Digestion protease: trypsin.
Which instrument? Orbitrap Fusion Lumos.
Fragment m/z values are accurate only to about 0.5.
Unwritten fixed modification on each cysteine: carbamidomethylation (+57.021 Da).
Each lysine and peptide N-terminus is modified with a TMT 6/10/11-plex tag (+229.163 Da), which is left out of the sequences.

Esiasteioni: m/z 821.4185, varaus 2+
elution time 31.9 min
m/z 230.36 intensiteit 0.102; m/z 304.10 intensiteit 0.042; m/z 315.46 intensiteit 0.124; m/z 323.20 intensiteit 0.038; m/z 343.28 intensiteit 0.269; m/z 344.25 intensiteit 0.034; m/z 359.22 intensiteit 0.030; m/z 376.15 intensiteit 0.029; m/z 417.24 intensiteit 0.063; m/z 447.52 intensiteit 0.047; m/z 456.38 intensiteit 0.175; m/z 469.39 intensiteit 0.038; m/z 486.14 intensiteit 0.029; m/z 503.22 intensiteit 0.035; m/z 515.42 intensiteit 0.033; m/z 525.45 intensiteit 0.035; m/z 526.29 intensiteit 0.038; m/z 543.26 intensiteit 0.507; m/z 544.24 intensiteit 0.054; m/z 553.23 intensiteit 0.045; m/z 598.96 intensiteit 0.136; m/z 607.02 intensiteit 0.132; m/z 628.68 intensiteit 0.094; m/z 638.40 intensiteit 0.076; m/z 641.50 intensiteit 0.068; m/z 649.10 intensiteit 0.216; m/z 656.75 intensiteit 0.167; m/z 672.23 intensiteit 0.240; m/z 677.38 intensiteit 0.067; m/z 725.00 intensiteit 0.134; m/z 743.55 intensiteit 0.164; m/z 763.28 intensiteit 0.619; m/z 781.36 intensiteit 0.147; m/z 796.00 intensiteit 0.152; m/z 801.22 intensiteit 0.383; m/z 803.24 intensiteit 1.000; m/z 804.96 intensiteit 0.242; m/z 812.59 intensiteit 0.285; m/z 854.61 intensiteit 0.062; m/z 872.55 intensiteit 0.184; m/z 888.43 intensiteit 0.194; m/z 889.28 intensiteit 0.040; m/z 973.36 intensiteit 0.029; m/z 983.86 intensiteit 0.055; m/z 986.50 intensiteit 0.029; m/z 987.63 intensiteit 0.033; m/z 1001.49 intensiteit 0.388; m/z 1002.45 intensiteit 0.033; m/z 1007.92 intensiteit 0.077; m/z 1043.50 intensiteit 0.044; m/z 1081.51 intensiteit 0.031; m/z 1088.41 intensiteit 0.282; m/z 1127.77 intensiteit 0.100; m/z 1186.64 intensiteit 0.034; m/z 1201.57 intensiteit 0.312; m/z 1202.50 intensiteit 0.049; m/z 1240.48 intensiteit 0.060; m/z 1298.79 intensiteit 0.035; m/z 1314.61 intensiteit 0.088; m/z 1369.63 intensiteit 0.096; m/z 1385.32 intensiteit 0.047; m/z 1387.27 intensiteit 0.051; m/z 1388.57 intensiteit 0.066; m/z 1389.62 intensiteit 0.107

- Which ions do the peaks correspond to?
  304.10 -> y2 +ER; 417.24 -> y3 +L; 986.50 -> y8; 1186.64 -> y10 +SL; 343.28 -> b1 +I; 456.38 -> b2 +L; 743.55 -> b5 +SLS; 872.55 -> b6 +E; 486.14 -> y4-H3PO4; 672.23 -> y6-H3PO4; 888.43 -> y8-H3PO4; 1001.49 -> y9-H3PO4; 1081.51 -> y9-H2O; 1088.41 -> y10-H3PO4; 1201.57 -> y11-H3PO4; 525.45 -> b3-H2O; 638.40 -> b4-H2O; 854.61 -> b6-H2O; 1127.77 -> b9-H3PO4; 1369.63 -> b11-H3PO4; 515.42 -> a3; 543.26 -> y5-H3PO4 or b3; 812.59 -> prec-H2O++; 889.28 -> y8-H3PO4 iso1; 1002.45 -> y9-H3PO4 iso1; 1202.50 -> y11-H3PO4 iso1

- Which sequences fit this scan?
  ILSLSEEGS[Phospho]LER
Conf.: 99%

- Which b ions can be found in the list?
  b1, b2, b5 and b6.

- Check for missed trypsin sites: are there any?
  Count: 0.